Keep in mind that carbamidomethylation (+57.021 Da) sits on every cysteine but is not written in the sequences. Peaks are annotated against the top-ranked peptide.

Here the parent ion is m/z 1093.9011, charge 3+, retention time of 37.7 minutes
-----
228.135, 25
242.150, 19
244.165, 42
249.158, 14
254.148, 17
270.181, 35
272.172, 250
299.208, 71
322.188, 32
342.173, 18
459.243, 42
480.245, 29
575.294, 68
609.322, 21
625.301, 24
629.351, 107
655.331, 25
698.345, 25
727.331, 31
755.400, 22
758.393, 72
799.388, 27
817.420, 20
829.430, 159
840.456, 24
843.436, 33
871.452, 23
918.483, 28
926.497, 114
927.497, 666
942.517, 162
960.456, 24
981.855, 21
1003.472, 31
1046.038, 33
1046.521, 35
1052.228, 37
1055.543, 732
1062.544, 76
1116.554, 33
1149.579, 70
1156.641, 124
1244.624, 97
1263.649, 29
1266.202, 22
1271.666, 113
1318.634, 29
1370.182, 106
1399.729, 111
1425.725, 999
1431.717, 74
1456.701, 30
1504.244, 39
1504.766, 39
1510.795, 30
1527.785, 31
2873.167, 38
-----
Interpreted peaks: y2 = 322.188 | y3 = 459.243 | y5 = 629.351 | y6 = 758.393 | y7 = 829.430 | y8 = 942.517 | y10 = 1156.641 | y11 = 1271.666 | y12 = 1399.729 | y13 = 1527.785 | y17++ = 927.497 | b19++ = 1062.544 | y13-H2O++ = 755.400 | y17-H2O++ = 918.483 | int. IGG = 228.135
Likeliest peptide: (+42.01)-VEGGHRAIFFNRIGGVQQDTILAEGLHFR
Certainty: fairly high
Formula: C147H227N45O41
Calculated monoisotopic mass: 3278.7061 Da
Precursor mass error: -7.5 ppm
Share of listed intensity explained: 34%
Cleavages seen: 11 of 28
From protein: Prohibitin-2 (PHB2, Q99623)
Protein positions: 43-71
Order not shown by the fragments: V1-R12, I13-V16, T20-I21, G25-L26, F28-R29

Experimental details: The biological source of the sample is Homo sapiens. Sample details: run type: fraction series; strain: MHCC97H; material: cells; health: hepatocellular carcinoma; method: Q Exactive, data-dependent LC-MS/MS; fraction: fraction 9. MS/MS fragmentation: HCD.